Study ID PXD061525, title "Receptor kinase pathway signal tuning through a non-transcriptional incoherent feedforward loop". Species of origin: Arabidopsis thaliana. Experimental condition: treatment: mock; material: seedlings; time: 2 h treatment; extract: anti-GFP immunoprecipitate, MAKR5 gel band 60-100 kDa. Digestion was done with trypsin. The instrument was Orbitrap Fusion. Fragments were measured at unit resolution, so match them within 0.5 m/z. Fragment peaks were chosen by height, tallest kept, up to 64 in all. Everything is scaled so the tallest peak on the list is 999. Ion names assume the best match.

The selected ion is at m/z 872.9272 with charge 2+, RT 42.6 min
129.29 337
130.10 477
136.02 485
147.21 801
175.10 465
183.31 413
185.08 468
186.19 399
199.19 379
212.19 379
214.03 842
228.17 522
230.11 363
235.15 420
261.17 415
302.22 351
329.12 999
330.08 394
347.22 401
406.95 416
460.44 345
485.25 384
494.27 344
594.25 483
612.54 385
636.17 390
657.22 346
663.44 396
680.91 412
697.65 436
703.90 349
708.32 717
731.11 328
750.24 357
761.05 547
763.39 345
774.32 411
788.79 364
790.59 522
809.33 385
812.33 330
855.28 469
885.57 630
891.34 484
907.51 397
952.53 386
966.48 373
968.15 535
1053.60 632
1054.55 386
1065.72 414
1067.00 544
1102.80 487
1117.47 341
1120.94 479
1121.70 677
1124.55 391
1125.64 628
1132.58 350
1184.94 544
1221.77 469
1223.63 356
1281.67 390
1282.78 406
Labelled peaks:
y1 +K 147.21
y3 +SI 347.22
y4 +L 460.44
y6 +TF 708.32
b2 +VN 214.03
b3 +D 329.12
Proposed sequence: VNDMTSEM[+15.9949]ITFLSIK
Confidence: 0.60
Competing matches: VNDM[+15.9949]TSEMITFLSIK - 0.40
Too few site-determining ions to place the modification firmly.